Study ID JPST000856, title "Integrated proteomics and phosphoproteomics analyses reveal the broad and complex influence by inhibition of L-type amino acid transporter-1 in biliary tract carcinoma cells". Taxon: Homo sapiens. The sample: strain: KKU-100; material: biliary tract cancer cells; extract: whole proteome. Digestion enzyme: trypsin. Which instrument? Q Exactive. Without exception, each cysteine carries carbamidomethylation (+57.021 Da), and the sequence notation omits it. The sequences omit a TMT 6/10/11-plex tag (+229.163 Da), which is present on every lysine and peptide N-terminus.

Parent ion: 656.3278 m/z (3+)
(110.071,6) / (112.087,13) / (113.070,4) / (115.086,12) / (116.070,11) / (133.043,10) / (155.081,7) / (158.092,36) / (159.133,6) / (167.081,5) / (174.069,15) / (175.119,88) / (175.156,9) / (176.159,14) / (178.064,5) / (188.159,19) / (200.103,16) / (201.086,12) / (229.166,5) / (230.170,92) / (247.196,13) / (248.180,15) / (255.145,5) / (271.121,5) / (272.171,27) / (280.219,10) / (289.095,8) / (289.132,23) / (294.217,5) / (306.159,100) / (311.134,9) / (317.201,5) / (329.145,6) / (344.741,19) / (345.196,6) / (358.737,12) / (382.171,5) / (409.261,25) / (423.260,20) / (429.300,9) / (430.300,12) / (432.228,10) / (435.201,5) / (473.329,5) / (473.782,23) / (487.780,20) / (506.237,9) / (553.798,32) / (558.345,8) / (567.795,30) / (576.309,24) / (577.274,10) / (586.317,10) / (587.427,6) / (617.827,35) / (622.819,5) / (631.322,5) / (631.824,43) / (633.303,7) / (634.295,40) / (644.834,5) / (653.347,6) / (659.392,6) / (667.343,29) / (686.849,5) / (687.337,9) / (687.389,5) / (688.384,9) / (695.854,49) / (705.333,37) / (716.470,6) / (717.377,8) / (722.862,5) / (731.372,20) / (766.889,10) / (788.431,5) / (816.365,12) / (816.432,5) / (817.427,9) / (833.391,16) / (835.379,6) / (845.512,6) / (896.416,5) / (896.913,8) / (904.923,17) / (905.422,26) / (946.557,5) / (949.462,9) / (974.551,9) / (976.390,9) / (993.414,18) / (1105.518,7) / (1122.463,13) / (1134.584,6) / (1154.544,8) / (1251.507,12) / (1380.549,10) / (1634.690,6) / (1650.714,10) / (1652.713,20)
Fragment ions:
112.087	Imm-R-NH3
133.043	Imm-C(cam)
158.092	y1-NH3
175.119	y1
200.103	internal QA
201.086	internal AE
230.170	intact tag
289.095	internal CQ
289.132	y2-NH3
294.217	b1(2+)
306.159	y2
329.145	internal GAAE
358.737	b2(2+)
423.260	b3(2+)
435.201	y3
487.780	b4(2+)
506.237	y4
567.795	b5(2+)
577.274	y5
587.427	b1
622.819	b6-H2O(2+)
631.824	b6(2+)
634.295	y6
667.343	b7(2+)
686.849	b8-H2O(2+)
695.854	b8(2+)
705.333	y7
716.470	b2
722.862	b9-NH3(2+)
731.372	b9(2+)
766.889	b10(2+)
816.365	y8-NH3
833.391	y8
845.512	b3
946.557	a4
974.551	b4
976.390	y9-NH3
993.414	y9
1122.463	y10
1134.584	b5
1251.507	y11
1380.549	y12
Proposed peptides:
- KEEECQAGAAEMR (firm, 99%)
Theoretical neutral mass: 1965.9654 Da; Precursor error: -1.9 ppm; Explained intensity: 58%; Bonds covered: 12 of 12; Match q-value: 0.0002; Source protein: CDK5 regulatory subunit-associated protein 3 (CDK5RAP3, Q96JB5); Residues: 146-158; Neutral mass: 1965.962 Da; Order not fixed by the main ion series: none